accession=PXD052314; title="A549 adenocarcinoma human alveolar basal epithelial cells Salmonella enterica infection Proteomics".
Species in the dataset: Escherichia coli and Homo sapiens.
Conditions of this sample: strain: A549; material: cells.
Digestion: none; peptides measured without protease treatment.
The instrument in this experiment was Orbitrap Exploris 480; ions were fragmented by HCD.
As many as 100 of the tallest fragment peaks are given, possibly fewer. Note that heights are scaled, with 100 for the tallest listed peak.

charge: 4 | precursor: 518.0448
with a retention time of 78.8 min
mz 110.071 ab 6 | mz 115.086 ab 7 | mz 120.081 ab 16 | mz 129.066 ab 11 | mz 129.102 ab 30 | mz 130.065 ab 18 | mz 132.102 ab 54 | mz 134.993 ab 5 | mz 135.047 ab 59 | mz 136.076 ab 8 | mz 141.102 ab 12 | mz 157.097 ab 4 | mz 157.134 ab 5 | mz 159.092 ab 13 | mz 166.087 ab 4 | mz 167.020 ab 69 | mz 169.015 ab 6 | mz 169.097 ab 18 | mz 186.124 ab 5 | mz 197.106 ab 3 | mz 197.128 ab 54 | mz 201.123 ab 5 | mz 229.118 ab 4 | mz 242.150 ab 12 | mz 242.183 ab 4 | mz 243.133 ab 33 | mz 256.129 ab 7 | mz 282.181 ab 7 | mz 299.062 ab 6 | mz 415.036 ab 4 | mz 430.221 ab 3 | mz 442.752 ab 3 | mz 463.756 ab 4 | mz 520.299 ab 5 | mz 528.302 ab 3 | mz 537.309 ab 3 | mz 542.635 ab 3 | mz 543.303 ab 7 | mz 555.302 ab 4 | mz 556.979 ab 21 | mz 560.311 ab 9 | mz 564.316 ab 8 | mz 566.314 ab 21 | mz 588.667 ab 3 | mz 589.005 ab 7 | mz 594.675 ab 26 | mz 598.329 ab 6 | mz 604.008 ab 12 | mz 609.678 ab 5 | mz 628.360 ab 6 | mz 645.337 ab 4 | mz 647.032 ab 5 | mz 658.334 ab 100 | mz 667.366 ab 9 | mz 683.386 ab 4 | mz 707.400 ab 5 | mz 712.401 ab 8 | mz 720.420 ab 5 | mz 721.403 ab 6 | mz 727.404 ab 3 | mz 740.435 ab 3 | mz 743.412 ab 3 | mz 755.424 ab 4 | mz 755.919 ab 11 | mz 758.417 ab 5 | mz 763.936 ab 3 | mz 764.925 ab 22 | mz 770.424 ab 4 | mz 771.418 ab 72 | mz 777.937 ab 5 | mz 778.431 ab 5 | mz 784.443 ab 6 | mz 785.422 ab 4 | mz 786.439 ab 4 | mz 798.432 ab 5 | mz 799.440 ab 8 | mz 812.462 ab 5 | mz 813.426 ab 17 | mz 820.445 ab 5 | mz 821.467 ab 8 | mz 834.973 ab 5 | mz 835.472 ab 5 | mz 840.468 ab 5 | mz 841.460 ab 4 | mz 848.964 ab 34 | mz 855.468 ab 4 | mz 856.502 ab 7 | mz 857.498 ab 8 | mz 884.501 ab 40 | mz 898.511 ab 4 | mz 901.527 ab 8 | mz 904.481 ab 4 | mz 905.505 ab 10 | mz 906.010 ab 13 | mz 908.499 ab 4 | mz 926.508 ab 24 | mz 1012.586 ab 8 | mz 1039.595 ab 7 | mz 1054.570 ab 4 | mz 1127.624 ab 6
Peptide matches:
1. GRICLDILKDKWSPALQI [secure]
PTMs: none
Precursor mass error: -0.1 ppm
Share of listed intensity explained: 49%
Backbone bonds with an ion: 13 of 17
Source protein: Ubiquitin-conjugating enzyme E2 N (UBE2N, P61088)
Location: 84-101
Measured neutral mass: 2068.150 Da
Stretches of unproven order: G1-C4, K11-W12
Peak identities:
132.10,y1+
141.10,int(PA-CO)
159.09,immonium W
169.10,int(PA)
197.11,b2-NH3+
201.12,int(LD-CO)
229.12,int(LD)
242.15,y2-H2O+
243.13,y2-NH3+
256.13,int(SPA)
282.18,int(PAL)
430.22,b4+
442.75,b8++
542.64,b14+++
543.30,b5+
555.30,b10-H2O++
564.32,b10++
566.31,b15+++
604.01,b16+++
628.36,y6+
658.33,b6+
712.40,b12-H2O++
721.40,b12++
755.42,y13-NH3++
755.92,b13-H2O++
763.94,y13++
764.93,b13++
771.42,b7+
848.96,b15++
856.50,a8+
857.50,a8+ isotope
884.50,b8+
905.51,b16++
906.01,b16++ isotope
1012.59,b9+
1127.62,b10+